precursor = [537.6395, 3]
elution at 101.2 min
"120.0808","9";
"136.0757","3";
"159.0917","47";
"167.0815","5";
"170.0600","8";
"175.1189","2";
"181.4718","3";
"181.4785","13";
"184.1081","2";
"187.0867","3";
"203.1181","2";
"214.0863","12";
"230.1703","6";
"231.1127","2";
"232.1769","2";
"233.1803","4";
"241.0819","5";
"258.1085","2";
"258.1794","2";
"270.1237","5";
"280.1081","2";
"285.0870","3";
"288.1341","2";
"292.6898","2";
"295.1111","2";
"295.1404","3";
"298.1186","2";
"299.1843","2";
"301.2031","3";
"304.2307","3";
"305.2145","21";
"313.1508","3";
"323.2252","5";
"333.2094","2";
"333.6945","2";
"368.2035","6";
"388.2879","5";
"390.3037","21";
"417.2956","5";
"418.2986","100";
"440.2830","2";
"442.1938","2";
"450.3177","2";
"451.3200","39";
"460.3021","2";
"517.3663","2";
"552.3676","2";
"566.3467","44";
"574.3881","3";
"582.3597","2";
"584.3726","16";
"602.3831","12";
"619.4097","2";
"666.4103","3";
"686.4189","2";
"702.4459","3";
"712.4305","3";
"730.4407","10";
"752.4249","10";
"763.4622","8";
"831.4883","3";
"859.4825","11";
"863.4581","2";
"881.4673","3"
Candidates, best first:
#1 (+304.21)-LPSQEWDK(+304.21)	99%
PTMs: a TMTpro tag on the N-terminus and a TMTpro tag on K8
Error: +0.4 ppm
Intensity explained: 71%
Bond coverage: 6 of 7
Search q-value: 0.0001
Source protein: Alpha-1,3/1,6-mannosyltransferase ALG2 (Alg2, Q9DBE8)
Taxon: Mus musculus
Measured neutral mass: 1609.897 Da
Marked peaks: 159.0917 = W immonium, 258.1085 = internal QE, 295.1404 = internal PSQ-H2O, 305.2145 = whole tag, 313.1508 = internal PSQ, 368.2035 = y3-NH3²⁺, 390.3037 = a1, 418.2986 = b1, 442.1938 = internal PSQE, 451.3200 = y1, 566.3467 = y2, 574.3881 = a3, 584.3726 = b3-H2O, 602.3831 = b3, 702.4459 = a4, 712.4305 = b4-H2O, 730.4407 = b4, 752.4249 = y3, 831.4883 = a5, 859.4825 = b5, 863.4581 = y4-H2O, 881.4673 = y4

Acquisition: Species listed for the study: Homo sapiens and Mus musculus. The sample: run type: fraction series; material: hippocampus; tmt channels: wild type and Crbn knockout mice (4 each); fraction: 7. The digest was prepared with trypsin. Fragmentation by HCD; spectra measured on Orbitrap Eclipse.